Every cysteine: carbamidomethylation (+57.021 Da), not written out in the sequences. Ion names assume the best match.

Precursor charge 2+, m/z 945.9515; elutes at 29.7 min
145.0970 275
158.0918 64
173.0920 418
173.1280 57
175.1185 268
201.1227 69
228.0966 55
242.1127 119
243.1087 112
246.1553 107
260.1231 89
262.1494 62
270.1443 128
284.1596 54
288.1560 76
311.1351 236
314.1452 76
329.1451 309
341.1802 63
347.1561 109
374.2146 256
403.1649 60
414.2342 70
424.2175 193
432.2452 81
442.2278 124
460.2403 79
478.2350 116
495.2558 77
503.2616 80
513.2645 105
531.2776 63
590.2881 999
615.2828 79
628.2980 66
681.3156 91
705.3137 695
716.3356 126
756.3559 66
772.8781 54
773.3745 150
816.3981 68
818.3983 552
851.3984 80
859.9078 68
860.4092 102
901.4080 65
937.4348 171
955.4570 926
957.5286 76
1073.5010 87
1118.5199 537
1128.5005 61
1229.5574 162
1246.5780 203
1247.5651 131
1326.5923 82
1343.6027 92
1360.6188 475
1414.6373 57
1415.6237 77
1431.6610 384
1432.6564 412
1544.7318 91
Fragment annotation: y1 = 175.12; y2 = 246.16; y3 = 374.21; y4 = 503.26; y5 = 590.29; y6 = 705.31; y7 = 818.40; y8 = 955.46; y8++ = 478.24; y9 = 1118.52; y10 = 1246.58; y11 = 1360.62; y12 = 1431.66; y12++ = 716.34; y13 = 1544.73; y13++ = 772.88; y14++ = 816.40; y15++ = 859.91; b2 = 173.09; b3 = 260.12; b4 = 347.16; b5 = 460.24; b6 = 531.28; b8 = 773.37; b10 = 1073.50; y1-NH3 = 158.09; y10-NH3 = 1229.56; y10-NH3++ = 615.28; y11-NH3 = 1343.60; y12-NH3 = 1414.64; y15-NH3++ = 851.40; b3-H2O = 242.11; b4-H2O = 329.15; b5-H2O = 442.23; b6-H2O = 513.26; b7-NH3 = 628.30; b8-NH3 = 756.36; a2 = 145.10; a5 = 432.25; p-NH3++ = 937.43; int SL-CO = 173.13; int SL = 201.12; int NQ = 243.11; int SSL-H2O = 270.14; int SSL = 288.16; int ANQ = 314.15; y15++ isotope = 860.41; y12 isotope = 1432.66
Proposed sequence: TASSLANQYHIDSEQAR, probability 99%
Modified residues: none
Theoretical neutral mass: 1889.8868 Da
Error: +0.9 ppm
Intensity explained: 87%
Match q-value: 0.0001
Protein: Exopolyphosphatase (ppx, P0AFL8)
Organism: Escherichia coli
Observed mass: 1889.888 Da
Order not fixed by the main ion series: T1-A2

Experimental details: Source species: Escherichia coli. Proteins were cut into peptides with trypsin. Instrument: Q Exactive (fragmentation by HCD).